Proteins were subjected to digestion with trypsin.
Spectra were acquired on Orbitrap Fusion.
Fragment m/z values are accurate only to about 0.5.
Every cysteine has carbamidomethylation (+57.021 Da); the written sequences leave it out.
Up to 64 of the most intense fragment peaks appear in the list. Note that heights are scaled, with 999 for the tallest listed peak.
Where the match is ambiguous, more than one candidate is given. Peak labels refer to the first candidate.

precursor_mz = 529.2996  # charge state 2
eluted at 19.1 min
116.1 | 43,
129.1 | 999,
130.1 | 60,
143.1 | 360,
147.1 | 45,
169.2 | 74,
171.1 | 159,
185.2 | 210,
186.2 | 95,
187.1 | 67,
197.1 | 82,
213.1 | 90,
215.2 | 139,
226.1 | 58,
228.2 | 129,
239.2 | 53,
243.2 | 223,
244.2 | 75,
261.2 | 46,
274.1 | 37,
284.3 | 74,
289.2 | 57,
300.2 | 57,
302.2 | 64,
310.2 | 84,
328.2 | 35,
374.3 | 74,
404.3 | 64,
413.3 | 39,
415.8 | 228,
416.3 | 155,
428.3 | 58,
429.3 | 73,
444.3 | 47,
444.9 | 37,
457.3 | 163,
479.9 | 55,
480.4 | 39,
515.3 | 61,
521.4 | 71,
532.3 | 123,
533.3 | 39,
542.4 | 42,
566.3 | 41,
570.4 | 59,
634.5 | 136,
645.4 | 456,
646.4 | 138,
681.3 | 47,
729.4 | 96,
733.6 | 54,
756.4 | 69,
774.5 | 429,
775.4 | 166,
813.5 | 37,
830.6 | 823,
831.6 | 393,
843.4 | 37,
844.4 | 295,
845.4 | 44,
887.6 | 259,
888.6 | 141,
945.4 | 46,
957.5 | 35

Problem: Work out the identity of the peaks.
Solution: 129.1: y1-H2O | 143.1: a2 | 147.1: y1 | 171.1: b2 | 284.3: b3 | 289.2: y3 | 404.3: y4 | 413.3: b4 | 444.3: y8 2+ | 515.3: y5-NH3 | 532.3: y5 | 533.3: y5 iso1 | 645.4: y6 | 646.4: y6 iso1 | 756.4: y7-H2O | 774.5: y7 | 775.4: y7 iso1 | 887.6: y8 | 888.6: y8 iso1

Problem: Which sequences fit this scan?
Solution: GIIEIQDAAK [firm, 99%]

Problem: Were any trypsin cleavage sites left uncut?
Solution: None were missed.

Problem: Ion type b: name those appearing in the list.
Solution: b2, b3 and b4.

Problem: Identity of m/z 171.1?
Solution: For m/z 171.1, the assignment is b2: the first 2 residues (GI), charge 1+.